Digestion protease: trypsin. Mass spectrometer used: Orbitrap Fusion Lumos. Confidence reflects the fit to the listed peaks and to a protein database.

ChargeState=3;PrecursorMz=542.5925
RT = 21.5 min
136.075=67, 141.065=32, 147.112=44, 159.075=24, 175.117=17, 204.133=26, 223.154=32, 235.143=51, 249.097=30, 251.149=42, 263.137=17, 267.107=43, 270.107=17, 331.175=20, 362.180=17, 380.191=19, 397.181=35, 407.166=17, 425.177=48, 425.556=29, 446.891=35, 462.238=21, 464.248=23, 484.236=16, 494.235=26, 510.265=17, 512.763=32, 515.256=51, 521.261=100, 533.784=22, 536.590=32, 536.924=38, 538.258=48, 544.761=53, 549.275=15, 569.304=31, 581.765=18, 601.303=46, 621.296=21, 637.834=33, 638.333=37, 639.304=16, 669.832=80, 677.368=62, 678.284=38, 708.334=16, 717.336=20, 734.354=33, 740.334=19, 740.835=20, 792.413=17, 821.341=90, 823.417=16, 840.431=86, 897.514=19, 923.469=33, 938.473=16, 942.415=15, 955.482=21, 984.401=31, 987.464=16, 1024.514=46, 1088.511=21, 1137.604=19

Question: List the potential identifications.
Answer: GTEHLTM[Oxidation]YGRPYGK 99%

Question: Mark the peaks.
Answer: imm Y (136.075), b2-H2O (141.065), y1 (147.112), b2 (159.075), y2 (204.133), internal HL-CO (223.154), internal EH-H2O (249.097), internal HL (251.149), internal EH (267.107), b3-H2O (270.107), internal EHL-H2O (362.180), internal EHL (380.191), a4 (397.181), b4-H2O (407.166), b4 (425.177), y11^3 (446.891), y8-CH4SO^2 (462.238), y4 (464.248), y8^2 (494.235), a5 (510.265), y9-CH4SO^2 (512.763), prec-CH4SO^3 (521.261), prec-H2O^3 (536.590), prec-H2O^3 isotope (536.924), b5 (538.258), y9^2 (544.761), y10-CH4SO^2 (569.304), b10^2 (581.765), y10^2 (601.303), b6-H2O (621.296), y11-CH4SO^2 (637.834), y11-CH4SO^2 isotope (638.333), b6 (639.304), y11^2 (669.832), y6 (677.368), y12^2 (734.354), b13^2 (740.334), b13^2 isotope (740.835), y7 (840.431), y8-CH4SO (923.469), y8 (987.464), y9-CH4SO (1024.514), y9 (1088.511), y10-CH4SO (1137.604)